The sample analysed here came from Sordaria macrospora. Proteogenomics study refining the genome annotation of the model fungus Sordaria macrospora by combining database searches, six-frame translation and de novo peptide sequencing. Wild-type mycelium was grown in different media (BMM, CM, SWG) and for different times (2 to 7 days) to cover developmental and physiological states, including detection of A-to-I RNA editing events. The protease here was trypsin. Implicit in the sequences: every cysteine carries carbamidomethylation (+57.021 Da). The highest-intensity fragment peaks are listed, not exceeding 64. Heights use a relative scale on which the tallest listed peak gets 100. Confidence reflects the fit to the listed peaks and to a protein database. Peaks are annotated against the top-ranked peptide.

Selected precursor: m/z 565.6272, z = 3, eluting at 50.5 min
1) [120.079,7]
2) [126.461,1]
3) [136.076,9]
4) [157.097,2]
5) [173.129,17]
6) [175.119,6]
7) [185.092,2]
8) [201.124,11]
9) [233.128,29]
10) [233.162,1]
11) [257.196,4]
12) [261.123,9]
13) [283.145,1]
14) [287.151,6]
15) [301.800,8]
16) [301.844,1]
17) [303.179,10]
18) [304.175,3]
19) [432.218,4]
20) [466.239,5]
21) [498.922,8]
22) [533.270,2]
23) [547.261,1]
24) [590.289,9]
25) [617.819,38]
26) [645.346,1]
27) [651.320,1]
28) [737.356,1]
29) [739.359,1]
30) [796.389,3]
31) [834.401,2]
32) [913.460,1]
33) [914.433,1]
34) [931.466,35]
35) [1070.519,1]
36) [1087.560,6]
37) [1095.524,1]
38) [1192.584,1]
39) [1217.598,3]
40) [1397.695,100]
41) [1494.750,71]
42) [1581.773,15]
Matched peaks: {"120.079": "Imm-F", "136.076": "Imm-Y", "157.097": "int SP-CO", "173.129": "a2", "175.119": "y1", "185.092": "int SP", "201.124": "b2", "233.128": "int PY-CO", "261.123": "int PY", "303.179": "y3", "304.175": "int FR", "432.218": "y4", "466.239": "y9 2+", "498.922": "y13 3+", "533.270": "y5", "590.289": "y6", "617.819": "y11 2+", "737.356": "y7", "739.359": "y13-NH3 2+", "834.401": "y8", "913.460": "y9-H2O", "914.433": "y9-NH3", "931.466": "y9", "1070.519": "y10-NH3", "1087.560": "y10", "1217.598": "y11-NH3", "1397.695": "y12", "1494.750": "y13", "1581.773": "y14"}
Peptide: ISPYFRPPFGTEGAR
Probability: 0.99
Close rivals: none
Molecular formula: C79H115N21O21
Share of listed intensity explained: 93%
Bonds covered: 13 of 14
Measured neutral mass: 1693.860 Da
Order taken from the database: G13-A14